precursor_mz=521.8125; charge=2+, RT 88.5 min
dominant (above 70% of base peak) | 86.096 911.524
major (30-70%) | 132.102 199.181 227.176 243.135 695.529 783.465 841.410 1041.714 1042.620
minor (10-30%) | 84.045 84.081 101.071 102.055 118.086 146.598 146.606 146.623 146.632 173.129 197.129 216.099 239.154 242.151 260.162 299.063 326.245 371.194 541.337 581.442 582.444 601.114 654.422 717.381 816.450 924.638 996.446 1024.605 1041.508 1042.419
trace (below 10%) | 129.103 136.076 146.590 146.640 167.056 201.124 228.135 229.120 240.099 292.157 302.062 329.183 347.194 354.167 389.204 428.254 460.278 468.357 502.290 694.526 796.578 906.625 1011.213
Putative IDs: {"ILVSQLEQL": "99%"}
Modifications: none
Precursor error: +3.3 ppm
Share of listed intensity explained: 56%
Bond coverage: 6 of 8
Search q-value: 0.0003
From protein: Gamma-tubulin complex component 2 (TUBGCP2, Q9BSJ2)
Residues: 305-313
Neutral mass: 1041.610 Da
Annotation: 132.10 -> y1, 260.16 -> y2, 389.20 -> y3, 502.29 -> y4, 717.38 -> y6, 816.45 -> y7, 227.18 -> b2, 326.25 -> b3, 541.34 -> b5, 654.42 -> b6, 783.47 -> b7, 911.52 -> b8, 242.15 -> y2-H2O, 243.14 -> y2-NH3, 371.19 -> y3-H2O, 199.18 -> a2, 1042.62 -> parent, 216.10 -> internal SQ, 329.18 -> internal SQL, 428.25 -> internal LVSQ, 84.05 -> Imm-E-H2O, 86.10 -> Imm-L/I, 101.07 -> Imm-Q, 102.06 -> Imm-E

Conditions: The sample originates from Homo sapiens. Experimental condition: run type: fraction series; strain: SK-N-MC expressing HLA-A*02:01; material: cells; health: Ewing sarcoma; treatment: untreated; extract: HLA class I peptides (bb7.2 immunoprecipitation); fraction: 7. No protease step here; the peptides were measured undigested. MS/MS acquired on Orbitrap Fusion.